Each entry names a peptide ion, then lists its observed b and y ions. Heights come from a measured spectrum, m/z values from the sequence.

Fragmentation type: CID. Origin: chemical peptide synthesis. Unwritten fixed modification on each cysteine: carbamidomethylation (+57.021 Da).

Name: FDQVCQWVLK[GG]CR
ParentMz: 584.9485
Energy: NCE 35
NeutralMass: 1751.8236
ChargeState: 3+
masses: [175.119, 263.103, 289.147, 335.150, 345.689, 391.161, 395.224, 488.263, 490.230, 552.293, 577.287, 632.308, 650.260, 681.842, 690.372, 709.848, 745.871, 778.319, 789.440, 803.385, 964.398, 975.519, 1063.467, 1103.578, 1176.551]
heights: [1, 20, 10, 30, 30, 20, 18, 13, 22, 12, 45, 58, 7, 39, 100, 5, 38, 15, 28, 23, 22, 6, 10, 1, 2]
assignment: ["y1", "b2", "y3 2+", "y2", "y4 2+", "b3", "y5 2+", "y6 2+", "b4", "y7 2+", "y3", "y8 2+", "b5", "y9 2+", "y4", "b10 2+", "y10 2+", "b6", "y5", "y11 2+", "b7", "y6", "b8", "y7", "b9"]

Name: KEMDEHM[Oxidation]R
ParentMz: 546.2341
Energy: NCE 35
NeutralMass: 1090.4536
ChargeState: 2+
masses: [175.119, 258.145, 317.131, 322.154, 385.661, 389.185, 417.665, 459.213, 482.187, 504.212, 588.256, 633.255, 703.283, 770.314, 834.323, 917.349, 963.366]
heights: [17, 17, 11, 17, 6, 17, 11, 39, 78, 100, 67, 22, 22, 22, 61, 17, 56]
assignment: ["y1", "b2", "b5 2+", "y2", "b6 2+", "b3", "y6 2+", "y3", "y7 2+", "b4", "y4", "b5", "y5", "b6", "y6", "b7", "y7"]

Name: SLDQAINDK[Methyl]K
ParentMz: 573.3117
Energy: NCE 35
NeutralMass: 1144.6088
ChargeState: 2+
masses: [201.123, 289.223, 316.150, 351.711, 404.250, 415.740, 444.209, 473.254, 500.259, 515.246, 518.293, 529.796, 628.330, 631.377, 702.414, 742.373, 830.473, 857.400, 945.500, 999.511]
heights: [16, 94, 19, 2, 9, 55, 8, 100, 9, 22, 44, 14, 16, 56, 64, 3, 28, 56, 51, 5]
assignment: ["b2", "y2", "b3", "y6 2+", "y3", "y7 2+", "b4", "y8 2+", "b9 2+", "b5", "y4", "y9 2+", "b6", "y5", "y6", "b7", "y7", "b8", "y8", "b9"]